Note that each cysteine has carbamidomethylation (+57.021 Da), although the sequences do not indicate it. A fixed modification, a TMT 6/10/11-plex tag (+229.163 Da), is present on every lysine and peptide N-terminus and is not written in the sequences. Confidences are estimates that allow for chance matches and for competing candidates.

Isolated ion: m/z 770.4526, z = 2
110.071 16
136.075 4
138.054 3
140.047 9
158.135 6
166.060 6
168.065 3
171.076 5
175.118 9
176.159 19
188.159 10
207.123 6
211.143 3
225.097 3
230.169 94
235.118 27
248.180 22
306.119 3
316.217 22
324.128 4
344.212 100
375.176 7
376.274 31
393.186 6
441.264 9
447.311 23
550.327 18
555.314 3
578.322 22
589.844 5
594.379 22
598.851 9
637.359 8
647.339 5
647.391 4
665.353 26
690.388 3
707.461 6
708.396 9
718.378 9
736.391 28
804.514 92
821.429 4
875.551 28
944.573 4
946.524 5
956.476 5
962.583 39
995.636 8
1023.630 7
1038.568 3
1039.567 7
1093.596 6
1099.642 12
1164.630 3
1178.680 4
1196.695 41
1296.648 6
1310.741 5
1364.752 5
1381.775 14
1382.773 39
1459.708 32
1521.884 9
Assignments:
- 376.274: y1
- 447.311: y2
- 594.379: y3
- 707.461: y4
- 804.514: y5
- 875.551: y6
- 962.583: y7
- 1099.642: y8
- 550.327: y8^2+
- 1196.695: y9
- 598.851: y9^2+
- 344.212: b1
- 441.264: b2
- 578.322: b3
- 665.353: b4
- 736.391: b5
- 946.524: b7
- 1093.596: b8
- 1164.630: b9
- 944.573: y7-18
- 1178.680: y9-18
- 589.844: y9-18^2+
- 647.339: b4-18
- 718.378: b5-18
- 316.217: a1
- 637.359: a4
- 708.396: a5
- 207.123: internal PH-28
- 211.143: internal PL
- 225.097: internal HS
- 235.118: internal PH
- 393.186: internal PHSA
- 110.071: H immonium
- 230.169: intact tag
Potential peptides:
  NPHSAPLFAK, very high
PTMs: only the fixed ones; Precursor mass error: -4.4 ppm; Matched intensity: 74%; Cleavages seen: 9 of 9; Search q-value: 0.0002; From protein: Hsp70-interacting protein N-terminal domain-containing protein (NEMVEDRAFT_v1g79755, A7RFM8); Location: 137-146; Precursor neutral mass: 1538.891 Da; Order taken from the database: none

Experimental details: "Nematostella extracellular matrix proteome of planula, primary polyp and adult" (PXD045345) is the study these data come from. Species: Nematostella vectensis. Recorded for this sample: material: decellularized mesoglea (extracellular matrix). Digestion enzyme: trypsin. The spectra were recorded on Q Exactive.